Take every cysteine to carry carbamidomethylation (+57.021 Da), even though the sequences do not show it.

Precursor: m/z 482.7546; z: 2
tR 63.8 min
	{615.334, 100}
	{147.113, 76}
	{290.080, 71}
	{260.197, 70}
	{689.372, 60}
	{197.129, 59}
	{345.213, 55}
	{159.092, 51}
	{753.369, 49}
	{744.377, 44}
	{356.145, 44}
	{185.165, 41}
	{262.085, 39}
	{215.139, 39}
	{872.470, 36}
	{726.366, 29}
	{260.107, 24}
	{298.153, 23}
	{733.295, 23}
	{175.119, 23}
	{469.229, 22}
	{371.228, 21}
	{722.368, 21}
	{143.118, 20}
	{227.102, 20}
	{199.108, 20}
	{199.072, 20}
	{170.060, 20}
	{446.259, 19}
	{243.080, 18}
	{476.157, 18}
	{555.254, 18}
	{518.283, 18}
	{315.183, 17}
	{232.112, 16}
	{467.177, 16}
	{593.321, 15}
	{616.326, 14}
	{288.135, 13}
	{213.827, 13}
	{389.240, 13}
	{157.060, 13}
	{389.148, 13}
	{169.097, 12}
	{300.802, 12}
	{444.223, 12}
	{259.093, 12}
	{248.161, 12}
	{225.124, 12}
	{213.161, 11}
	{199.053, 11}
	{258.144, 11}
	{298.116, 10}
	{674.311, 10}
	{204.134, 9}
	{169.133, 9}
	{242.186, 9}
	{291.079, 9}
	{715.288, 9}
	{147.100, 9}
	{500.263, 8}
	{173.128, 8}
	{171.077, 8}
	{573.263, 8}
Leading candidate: EIEFTPTK
Confidence: 0.99
Not ruled out: none in contention
Theoretical neutral mass: 963.4913 Da; Mass error: +3.5 ppm; Backbone bonds with an ion: 6 of 7
Peak assignments:
| m/z | ion |
|---|---|
| 147.113 | y1 |
| 215.139 | a2 |
| 225.124 | b2-H2O |
| 248.161 | y2 |
| 345.213 | y3 |
| 446.259 | y4 |
| 593.321 | y5 |
| 722.368 | y6 |
Looks chimeric with: VCEWKEPEELK, 3+, precursor 482.90. Ions: b2 260.107, y2 260.197, b3 389.148, y3 389.240, y4 518.283, y5 615.334, y6 744.377, y7 872.470

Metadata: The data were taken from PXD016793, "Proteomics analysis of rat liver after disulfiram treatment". Organism(s): Rattus norvegicus. Sample details: strain: Sprague-Dawley; material: liver; treatment: none (standard diet alone); dose: 0 mg/kg body weight; medium: standard diet; time: 12 weeks. For digestion, trypsin was used. Mass spectrometer: Q Exactive. Fragmentation method: HCD.